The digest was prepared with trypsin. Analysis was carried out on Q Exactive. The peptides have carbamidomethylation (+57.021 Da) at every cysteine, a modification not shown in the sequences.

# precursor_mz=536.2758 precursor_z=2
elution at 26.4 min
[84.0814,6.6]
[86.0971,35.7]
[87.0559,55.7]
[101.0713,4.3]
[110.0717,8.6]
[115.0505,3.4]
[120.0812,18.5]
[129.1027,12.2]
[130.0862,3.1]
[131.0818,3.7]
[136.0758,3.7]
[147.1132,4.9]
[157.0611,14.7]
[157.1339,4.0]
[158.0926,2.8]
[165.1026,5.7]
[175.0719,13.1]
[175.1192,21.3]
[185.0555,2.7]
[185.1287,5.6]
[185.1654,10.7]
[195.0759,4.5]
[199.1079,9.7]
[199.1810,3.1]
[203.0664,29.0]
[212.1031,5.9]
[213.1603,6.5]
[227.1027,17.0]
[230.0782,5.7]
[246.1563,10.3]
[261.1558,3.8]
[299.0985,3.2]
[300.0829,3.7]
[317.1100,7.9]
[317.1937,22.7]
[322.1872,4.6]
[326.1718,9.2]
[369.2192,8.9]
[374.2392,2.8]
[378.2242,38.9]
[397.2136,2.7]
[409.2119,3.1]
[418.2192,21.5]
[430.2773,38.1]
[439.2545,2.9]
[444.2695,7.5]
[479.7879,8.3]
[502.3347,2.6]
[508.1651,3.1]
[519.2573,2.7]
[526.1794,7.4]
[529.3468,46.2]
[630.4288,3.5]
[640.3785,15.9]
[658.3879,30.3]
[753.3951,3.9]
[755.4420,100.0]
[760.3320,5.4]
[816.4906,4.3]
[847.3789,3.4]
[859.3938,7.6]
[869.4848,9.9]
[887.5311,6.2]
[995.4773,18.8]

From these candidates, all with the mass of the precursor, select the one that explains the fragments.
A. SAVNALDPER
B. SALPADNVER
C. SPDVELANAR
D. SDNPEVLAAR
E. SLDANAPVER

Best fit: D
Number of matched b and y ions: 1 for A, 2 for B, 2 for C, 11 for D and 1 for E.

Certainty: 99%
Ions assigned: y1 at 175.12; y2 at 246.16; y3 at 317.19; y4 at 430.28; y5 at 529.35; y6 at 658.39; y7 at 755.44; y7++ at 378.22; y8 at 869.48; b2 at 203.07; b3 at 317.11; y1-NH3 at 158.09; y6-H2O at 640.38; y7-H2O++ at 369.22; b2-H2O at 185.06; b3-H2O at 299.10; b3-NH3 at 300.08; b5-NH3 at 526.18; a2 at 175.07; internal LA-CO at 157.13; internal LA at 185.13; internal VL-CO at 185.17; internal PE-CO at 199.11; internal NP at 212.10; internal VL at 213.16; internal PE at 227.10; internal DN at 230.08; internal PEV at 326.17; internal PEVL at 439.25; imm. L/I at 86.10; imm. N at 87.06